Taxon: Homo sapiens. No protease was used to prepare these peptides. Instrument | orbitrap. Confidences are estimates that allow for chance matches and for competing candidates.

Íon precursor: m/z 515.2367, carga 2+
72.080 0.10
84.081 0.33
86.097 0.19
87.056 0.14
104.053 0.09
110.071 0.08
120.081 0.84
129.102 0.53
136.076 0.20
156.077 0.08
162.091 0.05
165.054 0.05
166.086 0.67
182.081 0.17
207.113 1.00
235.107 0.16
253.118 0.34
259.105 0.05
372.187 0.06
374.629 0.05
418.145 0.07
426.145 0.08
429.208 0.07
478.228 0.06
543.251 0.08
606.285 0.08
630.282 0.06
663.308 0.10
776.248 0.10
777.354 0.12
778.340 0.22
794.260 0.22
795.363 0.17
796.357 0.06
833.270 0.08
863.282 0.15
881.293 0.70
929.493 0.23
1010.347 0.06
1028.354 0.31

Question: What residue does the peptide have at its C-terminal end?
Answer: It is phenylalanine (F).

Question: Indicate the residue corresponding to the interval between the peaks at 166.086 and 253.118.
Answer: The residue mass of serine (S) is 87.032, which matches the gap of 87.032.

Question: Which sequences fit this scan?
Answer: SFKDGAGNSF
Certainty: confident, 99%

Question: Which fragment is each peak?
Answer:
m/z 84.081: Imm-K-NH3
m/z 87.056: Imm-N
m/z 120.081: Imm-F
m/z 166.086: y_1
m/z 207.113: a_2
m/z 235.107: b_2
m/z 253.118: y_2
m/z 259.105: internal-GNS
m/z 372.187: internal-KDGA
m/z 478.228: b_4
m/z 606.285: b_6
m/z 663.308: b_7
m/z 777.354: b_8
m/z 778.340: y_8-NH3
m/z 795.363: y_8

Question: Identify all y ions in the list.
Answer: y1, y2 and y8.

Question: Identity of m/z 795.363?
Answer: Peak at m/z 795.363, assigned y_8: the last 8 residues (KDGAGNSF), charge 1+.

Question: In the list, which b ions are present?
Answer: b2, b4, b6, b7 and b8.

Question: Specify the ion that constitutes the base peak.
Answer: The ion a_2 gives the peak at m/z 207.113; it corresponds to the first 2 residues (SF), charge 1+, minus CO.